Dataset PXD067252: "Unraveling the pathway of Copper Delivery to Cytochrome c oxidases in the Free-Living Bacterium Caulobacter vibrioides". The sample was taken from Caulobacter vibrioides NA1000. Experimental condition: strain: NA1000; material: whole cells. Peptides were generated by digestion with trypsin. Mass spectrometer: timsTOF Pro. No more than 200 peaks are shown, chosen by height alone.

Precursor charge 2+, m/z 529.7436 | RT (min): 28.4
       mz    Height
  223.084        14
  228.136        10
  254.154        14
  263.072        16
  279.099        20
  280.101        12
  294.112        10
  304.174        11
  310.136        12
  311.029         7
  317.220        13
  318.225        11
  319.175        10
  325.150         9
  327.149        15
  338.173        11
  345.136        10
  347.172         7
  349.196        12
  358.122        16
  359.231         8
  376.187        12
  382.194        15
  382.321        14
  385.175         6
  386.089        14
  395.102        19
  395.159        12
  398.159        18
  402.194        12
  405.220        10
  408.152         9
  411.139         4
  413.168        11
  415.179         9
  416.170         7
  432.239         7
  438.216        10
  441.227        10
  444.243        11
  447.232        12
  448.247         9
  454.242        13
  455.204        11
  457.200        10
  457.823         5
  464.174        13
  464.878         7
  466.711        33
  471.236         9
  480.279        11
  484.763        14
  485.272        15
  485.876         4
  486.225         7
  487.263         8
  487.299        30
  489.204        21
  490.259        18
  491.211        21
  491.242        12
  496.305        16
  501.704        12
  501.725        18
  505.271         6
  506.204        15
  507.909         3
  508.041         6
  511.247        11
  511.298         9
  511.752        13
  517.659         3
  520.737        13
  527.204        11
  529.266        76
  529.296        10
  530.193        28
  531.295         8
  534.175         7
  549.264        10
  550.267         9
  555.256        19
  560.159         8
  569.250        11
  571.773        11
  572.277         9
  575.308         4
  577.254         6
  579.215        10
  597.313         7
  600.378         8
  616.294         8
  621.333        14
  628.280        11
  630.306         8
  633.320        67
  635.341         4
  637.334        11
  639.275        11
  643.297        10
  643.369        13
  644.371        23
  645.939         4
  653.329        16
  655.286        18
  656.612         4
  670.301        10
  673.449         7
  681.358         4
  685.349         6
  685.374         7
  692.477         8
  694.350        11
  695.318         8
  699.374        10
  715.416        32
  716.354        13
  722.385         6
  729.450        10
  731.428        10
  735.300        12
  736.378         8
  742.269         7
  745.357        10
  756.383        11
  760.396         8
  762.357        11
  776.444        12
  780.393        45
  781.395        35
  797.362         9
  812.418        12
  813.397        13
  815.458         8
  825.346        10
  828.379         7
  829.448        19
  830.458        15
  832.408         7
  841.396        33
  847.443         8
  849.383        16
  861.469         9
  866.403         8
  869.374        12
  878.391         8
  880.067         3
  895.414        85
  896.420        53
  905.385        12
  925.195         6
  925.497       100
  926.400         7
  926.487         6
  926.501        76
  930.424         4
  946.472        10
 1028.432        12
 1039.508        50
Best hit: YDFSNDLGK
Posterior probability: 99%
Not ruled out: none
PTMs: none
Theoretical neutral mass: 1057.4716 Da
Error: +1.0 ppm
Bonds covered: 4 of 8
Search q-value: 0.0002
Protein: TonB-dependent outer membrane receptor (CCNA_01695, A0A0H3C771)
Organism: Caulobacter vibrioides
Neutral mass: 1057.473 Da
What each peak is: 279.099 b2, 317.220 y3, 520.737 parent-18^2, 616.294 y6-17, 633.320 y6, 742.269 b6, 780.393 y7, 781.395 y7 iso1, 878.391 y8-17, 895.414 y8, 896.420 y8 iso1